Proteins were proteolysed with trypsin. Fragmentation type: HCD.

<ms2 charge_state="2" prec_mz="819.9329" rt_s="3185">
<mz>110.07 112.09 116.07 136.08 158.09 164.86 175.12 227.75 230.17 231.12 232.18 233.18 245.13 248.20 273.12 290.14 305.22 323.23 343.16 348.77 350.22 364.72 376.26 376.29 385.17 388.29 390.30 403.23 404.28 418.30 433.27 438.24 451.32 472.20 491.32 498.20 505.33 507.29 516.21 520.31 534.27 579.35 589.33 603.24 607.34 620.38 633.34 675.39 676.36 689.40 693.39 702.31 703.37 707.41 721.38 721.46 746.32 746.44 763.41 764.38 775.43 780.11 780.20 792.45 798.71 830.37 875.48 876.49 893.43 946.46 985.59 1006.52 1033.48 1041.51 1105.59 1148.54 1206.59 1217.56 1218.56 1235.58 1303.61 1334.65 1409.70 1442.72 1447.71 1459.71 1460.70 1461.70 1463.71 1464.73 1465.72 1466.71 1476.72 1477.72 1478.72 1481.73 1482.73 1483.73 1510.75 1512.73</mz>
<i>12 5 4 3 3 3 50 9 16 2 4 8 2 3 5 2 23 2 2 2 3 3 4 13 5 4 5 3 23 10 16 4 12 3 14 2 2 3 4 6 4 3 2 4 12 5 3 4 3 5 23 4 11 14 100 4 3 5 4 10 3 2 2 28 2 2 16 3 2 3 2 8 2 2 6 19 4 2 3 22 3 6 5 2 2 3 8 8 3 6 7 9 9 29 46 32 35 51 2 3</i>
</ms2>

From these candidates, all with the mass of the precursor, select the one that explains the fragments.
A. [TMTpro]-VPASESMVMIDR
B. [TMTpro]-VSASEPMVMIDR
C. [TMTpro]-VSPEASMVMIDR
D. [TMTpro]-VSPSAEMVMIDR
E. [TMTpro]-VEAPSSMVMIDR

Choose D, [TMTpro]-VSPSAEMVMIDR. Matching b and y ions: 12 for A, 14 for B, 14 for C, 17 for D and 12 for E.

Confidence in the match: secure
Identified fragments: 175.12 = y1, 290.14 = y2, 403.23 = y3, 534.27 = y4, 633.34 = y5, 764.38 = y6, 893.43 = y7, 1148.54 = y10, 1235.58 = y11, 404.28 = b1, 491.32 = b2, 675.39 = b4, 746.44 = b5, 875.48 = b6, 1006.52 = b7, 1105.59 = b8, 1464.73 = b11, 158.09 = y1-17, 273.12 = y2-17, 946.46 = y8-18, 1033.48 = y9-18, 1217.56 = y11-18, 1218.56 = y11-17, 376.29 = a1, 343.16 = SPSA internal, 385.17 = PSAE internal, 516.21 = PSAEM internal, 112.09 = R-17 immonium, 305.22 = tag ion, 1465.72 = b11 iso1